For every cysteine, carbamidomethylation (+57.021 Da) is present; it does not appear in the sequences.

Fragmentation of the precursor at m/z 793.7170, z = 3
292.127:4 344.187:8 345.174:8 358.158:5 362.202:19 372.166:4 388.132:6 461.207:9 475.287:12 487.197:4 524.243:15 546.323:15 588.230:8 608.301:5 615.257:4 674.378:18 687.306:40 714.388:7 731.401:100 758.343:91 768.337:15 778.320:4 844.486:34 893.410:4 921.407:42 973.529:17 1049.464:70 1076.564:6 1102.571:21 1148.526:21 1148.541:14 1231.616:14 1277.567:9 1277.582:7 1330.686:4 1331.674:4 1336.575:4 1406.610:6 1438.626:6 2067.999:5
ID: HVDTAYAYQVEEEIGQAIQSK (0.99)
Formula: C104H159N27O37
Precursor mass error: -4.1 ppm
Intensity explained: 87%
Bond coverage: 14 of 20
Neutral mass: 2378.129 Da
Assignments: 731.401 is y(7); 758.343 is b(7); 1049.464 is b(9); 921.407 is b(8); 687.306 is b(6); 844.486 is y(8); 1102.571 is y(10); 362.202 is y(3); 674.378 is y(6); 973.529 is y(9); 524.243 is b(5); 768.337 is b(13)++; 546.323 is y(5); 1231.616 is y(11); 1148.541 is b(10); 475.287 is y(4); 461.207 is b(8)++; 345.174 is y(3)-NH3; 344.187 is y(3)-H2O; 1277.582 is b(11); 388.132 is internal EEE; 1406.610 is b(12); 358.158 is internal VEE; 893.410 is a(8); 292.127 is internal YQ; 1330.686 is y(12)

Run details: Species sampled: Mus musculus. Recorded for this sample: material: sperm from caudal epididymis; time: 8 weeks old; multiplexed genotypes: Tmem232 knockout and wild type. Digestion protease: trypsin. The experiment used timsTOF Pro as its mass spectrometer. Fragment m/z values are singly charged equivalents where a charge could be assigned, and as recorded otherwise.